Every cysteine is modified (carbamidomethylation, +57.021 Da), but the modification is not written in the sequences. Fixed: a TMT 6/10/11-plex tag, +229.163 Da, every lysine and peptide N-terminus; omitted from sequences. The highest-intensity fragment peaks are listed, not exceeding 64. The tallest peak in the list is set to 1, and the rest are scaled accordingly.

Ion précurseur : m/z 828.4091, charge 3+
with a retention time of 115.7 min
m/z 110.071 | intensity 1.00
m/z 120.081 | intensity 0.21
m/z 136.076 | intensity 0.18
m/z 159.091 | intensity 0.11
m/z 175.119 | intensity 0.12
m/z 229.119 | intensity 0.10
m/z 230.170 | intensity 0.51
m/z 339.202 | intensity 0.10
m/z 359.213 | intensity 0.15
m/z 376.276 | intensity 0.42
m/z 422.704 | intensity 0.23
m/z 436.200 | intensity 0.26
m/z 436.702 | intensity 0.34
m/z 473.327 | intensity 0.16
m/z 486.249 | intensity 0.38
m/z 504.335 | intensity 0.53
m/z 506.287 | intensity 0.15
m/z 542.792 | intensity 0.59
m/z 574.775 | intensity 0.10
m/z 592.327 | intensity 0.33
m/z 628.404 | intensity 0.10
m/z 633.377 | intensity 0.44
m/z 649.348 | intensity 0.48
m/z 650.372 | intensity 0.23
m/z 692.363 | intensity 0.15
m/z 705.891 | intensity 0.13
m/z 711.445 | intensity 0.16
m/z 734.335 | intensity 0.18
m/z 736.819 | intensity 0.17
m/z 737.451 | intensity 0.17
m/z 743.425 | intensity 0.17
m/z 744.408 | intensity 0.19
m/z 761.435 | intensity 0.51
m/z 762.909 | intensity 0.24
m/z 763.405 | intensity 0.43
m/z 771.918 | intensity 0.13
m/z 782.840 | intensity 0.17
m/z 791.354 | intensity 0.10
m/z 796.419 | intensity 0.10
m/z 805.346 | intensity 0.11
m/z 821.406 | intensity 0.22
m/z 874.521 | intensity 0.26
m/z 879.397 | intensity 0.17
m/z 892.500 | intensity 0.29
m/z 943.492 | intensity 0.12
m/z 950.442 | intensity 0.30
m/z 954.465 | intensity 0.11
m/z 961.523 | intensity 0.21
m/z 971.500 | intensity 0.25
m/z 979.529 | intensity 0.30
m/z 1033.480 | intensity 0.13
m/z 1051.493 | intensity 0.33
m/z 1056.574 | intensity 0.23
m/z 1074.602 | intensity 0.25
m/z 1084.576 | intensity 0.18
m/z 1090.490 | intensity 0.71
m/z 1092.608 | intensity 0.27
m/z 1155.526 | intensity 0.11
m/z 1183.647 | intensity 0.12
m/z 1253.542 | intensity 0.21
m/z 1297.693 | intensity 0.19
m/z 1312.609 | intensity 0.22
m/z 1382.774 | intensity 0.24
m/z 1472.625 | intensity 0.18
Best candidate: EFWEETFNCHLQEGAK (prob. 0.99)
Molecular formula: C106[13C]8H165N25[15N]2O33S
Calculated mass: 2482.1993 Da
Precursor error: +2.5 ppm
Explained intensity: 39%
Backbone bonds with an ion: 13 of 15
Observed mass: 2482.205 Da
Fragment ions:
  110.071 imm H
  504.335 y3
  761.435 y5
  230.170 cleaved tag
  633.377 y4
  376.276 y1
  1051.493 b6
  950.442 b5
  874.521 y6
  821.406 b4
  1312.609 b8
  120.081 imm F
  744.408 y5-NH3
  1472.625 b9
  743.425 y5-H2O
  692.363 b3
  359.213 b1
  506.287 b2
  1033.480 b6-H2O
  805.346 b10 2+
  159.091 imm W

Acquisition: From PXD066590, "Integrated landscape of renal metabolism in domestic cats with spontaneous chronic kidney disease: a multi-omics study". The sample comes from Felis catus. Experimental condition: material: kidney medulla. Proteins were digested with trypsin. Recorded on Orbitrap Fusion Lumos.